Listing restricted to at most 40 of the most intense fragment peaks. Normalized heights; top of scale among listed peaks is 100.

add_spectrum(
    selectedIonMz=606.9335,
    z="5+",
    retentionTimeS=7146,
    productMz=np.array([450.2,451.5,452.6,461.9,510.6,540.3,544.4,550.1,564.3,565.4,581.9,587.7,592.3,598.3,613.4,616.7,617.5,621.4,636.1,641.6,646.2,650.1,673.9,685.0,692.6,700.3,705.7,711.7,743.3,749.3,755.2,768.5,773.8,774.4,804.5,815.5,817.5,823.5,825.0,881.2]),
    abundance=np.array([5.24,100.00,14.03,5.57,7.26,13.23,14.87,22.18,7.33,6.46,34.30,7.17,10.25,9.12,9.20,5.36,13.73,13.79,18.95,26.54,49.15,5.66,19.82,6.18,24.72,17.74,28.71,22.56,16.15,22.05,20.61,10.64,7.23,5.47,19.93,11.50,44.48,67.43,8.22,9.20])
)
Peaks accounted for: 451.5 [y1] | 564.3 [y2] | 621.4 [y3] | 768.5 [y4] | 450.2 [y5 2+] | 636.1 [y9 2+] | 692.6 [y10 2+] | 743.3 [y11 2+] | 650.1 [b9 2+] | 700.3 [b10 2+] | 773.8 [b11 2+] | 881.2 [b13 2+] | 452.6 [y1 isotope]
Peptide matches: {"(+304.21)-LQPHEFQGGTFTISNLGMFGIK(+304.21)": 0.99}
Theoretical neutral mass: 3029.6294 Da
Mass error: +0.6 ppm
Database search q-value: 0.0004
Species: Mus musculus
Neutral mass: 3029.631 Da
Order not shown by the fragments: L1-G9, S14-G17

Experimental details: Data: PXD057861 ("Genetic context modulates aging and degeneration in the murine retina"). The sample comes from Mus musculus. Digestion: trypsin. The peptide ions were fragmented by CID; the mass spectrometer was Orbitrap Eclipse. MS2 resolution: low (0.5 m/z tolerance).